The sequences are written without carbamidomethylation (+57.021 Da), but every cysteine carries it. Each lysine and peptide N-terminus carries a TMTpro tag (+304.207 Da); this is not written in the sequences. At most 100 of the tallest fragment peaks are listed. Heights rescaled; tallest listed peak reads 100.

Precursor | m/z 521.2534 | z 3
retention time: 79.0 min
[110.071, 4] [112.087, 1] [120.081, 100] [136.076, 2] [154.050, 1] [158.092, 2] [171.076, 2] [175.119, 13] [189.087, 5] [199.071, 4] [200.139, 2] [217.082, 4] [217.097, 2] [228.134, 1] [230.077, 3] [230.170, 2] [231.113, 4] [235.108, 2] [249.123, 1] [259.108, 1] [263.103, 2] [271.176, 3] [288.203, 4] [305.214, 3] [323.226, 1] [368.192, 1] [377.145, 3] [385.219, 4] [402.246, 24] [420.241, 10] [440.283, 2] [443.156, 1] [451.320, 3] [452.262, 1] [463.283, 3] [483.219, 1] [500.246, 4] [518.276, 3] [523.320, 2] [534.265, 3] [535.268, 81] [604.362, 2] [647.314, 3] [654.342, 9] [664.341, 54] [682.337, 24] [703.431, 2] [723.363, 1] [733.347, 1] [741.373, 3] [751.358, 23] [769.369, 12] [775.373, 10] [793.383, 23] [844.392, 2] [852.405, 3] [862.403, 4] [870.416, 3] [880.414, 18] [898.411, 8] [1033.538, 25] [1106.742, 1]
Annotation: Imm-R-NH3 at 112.087; Imm-F at 120.081; y1-NH3 at 158.092; y1 at 175.119; internal SE-CO at 189.087; internal SE-H2O at 199.071; internal NL-CO at 200.139; internal SE at 217.082; internal FS-H2O at 217.097; internal NL at 228.134; internal DN at 230.077; internal FS at 235.108; internal DF at 263.103; y2-NH3 at 271.176; y2 at 288.203; whole tag at 305.214; internal FDN at 377.145; y3-NH3 at 385.219; y3 at 402.246; b1 at 420.241; y4-NH3 at 500.246; b2 at 535.268; y5-NH3 at 647.314; a3 at 654.342; y5 at 664.341; b3 at 682.337; a4 at 741.373; b4-H2O at 751.358; b4 at 769.369; y6-H2O at 775.373; y6 at 793.383; y7-H2O at 862.403; a5 at 870.416; y7 at 880.414; b5 at 898.411
Ranking:
* DDFSEFDNLR [0.99]
PTMs: only the fixed ones
Molecular formula: C62[13C]7H101N15[15N]2O24
Precursor mass error: +0.2 ppm
Matched intensity: 86%
Protein's organism: Rattus norvegicus

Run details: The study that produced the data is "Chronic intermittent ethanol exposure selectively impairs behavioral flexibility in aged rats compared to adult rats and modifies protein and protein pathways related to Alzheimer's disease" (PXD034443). organism=Rattus norvegicus. Proteins were cut into peptides with trypsin. Acquired on Q Exactive HF.